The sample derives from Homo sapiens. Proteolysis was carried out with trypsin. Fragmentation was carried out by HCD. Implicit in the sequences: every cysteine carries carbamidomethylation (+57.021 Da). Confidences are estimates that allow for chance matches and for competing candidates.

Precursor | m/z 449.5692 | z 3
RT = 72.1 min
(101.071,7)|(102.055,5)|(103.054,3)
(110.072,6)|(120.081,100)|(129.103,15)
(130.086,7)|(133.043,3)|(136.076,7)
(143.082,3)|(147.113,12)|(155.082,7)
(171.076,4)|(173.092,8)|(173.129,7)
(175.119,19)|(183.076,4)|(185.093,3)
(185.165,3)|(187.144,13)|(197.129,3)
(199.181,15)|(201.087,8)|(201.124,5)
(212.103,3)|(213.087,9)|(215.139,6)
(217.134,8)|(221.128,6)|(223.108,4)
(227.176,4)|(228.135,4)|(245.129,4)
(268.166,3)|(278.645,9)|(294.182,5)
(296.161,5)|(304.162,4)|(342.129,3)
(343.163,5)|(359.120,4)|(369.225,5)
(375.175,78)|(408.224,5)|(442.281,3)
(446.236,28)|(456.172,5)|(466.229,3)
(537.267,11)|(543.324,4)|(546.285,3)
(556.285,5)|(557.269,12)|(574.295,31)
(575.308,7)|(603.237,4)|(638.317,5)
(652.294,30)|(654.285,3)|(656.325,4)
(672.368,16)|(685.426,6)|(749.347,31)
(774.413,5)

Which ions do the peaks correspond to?
175.119 → y1
304.162 → y2
446.236 → y4
574.295 → y5
774.413 → y7
201.087 → b2
556.285 → y5-H2O
557.269 → y5-NH3
278.645 → y5-H2O++
183.076 → b2-H2O
296.161 → b3-H2O
656.325 → b7-H2O
102.055 → a1
173.092 → a2
101.071 → Imm-Q

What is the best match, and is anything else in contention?
* EALSTATVQAAER 99%

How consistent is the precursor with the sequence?
Error +1.5 ppm vs. calculated m/z 449.5685.

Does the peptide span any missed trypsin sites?
Zero.